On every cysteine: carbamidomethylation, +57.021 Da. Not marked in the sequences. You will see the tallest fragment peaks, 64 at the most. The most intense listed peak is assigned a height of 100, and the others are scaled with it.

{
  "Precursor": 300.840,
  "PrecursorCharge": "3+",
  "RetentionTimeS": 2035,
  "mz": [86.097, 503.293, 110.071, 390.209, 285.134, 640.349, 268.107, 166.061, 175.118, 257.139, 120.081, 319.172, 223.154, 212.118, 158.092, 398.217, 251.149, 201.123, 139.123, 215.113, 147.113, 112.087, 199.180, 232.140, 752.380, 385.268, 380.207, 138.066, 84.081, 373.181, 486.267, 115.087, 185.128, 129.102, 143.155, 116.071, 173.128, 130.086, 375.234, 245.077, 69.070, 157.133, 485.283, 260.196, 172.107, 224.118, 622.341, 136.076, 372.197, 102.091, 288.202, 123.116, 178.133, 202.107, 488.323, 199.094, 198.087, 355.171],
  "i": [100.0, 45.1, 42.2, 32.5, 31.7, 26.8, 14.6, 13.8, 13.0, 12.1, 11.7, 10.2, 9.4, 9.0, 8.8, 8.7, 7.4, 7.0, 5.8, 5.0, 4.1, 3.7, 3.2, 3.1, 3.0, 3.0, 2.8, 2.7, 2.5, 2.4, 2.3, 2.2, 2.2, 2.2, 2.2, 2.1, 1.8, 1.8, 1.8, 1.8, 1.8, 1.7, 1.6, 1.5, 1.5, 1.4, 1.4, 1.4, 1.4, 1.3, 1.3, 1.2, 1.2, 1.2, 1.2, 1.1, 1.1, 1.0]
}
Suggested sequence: LFHLASGR
Chance of being right: 0.99
Close rivals: none
Formula: C41H65N13O10
Monoisotopic mass: 899.4977 Da
Share of listed intensity explained: 79%
Bond coverage: 6 of 7
Source protein: Adenylate kinase 2 (Smp_061940, A0A3Q0KGQ7)
Position in protein: 147-154
Species: Schistosoma mansoni
Residues the ladder does not order: L1-F2
Interpreted peaks: {"imm. L/I": 86.097, "imm. H": 110.071, "imm. R-NH3": 112.087, "imm. F": 120.081, "int(LA-CO)": 157.133, "y1-NH3": 158.092, "y1": 175.118, "int(LA)": 185.128, "y2-NH3": 215.113, "int(HL-CO)": 223.154, "y2": 232.140, "int(HL)": 251.149, "int(FH-CO)": 257.139, "int(FH)": 285.134, "y3": 319.172, "y4-H2O": 372.197, "y4-NH3": 373.181, "b3-H2O": 380.207, "y4": 390.209, "b3": 398.217, "y5-H2O": 485.283, "y5-NH3": 486.267, "y5": 503.293, "y6-H2O": 622.341, "y6": 640.349}

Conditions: Sampled organism(s): Schistosoma mansoni. The study maps the proteins of the esophagus and gut of adult Schistosoma mansoni to find vaccine candidates targeted by protective immunity. Dissected esophageal fragments and male heads were compared by shotgun proteomics with the posterior third of the male body, used as a reference proteome for relative quantification. The sample: material: male head; time: adult, 45 days after mouse infection; sex: male. Digestion of the proteins employed trypsin.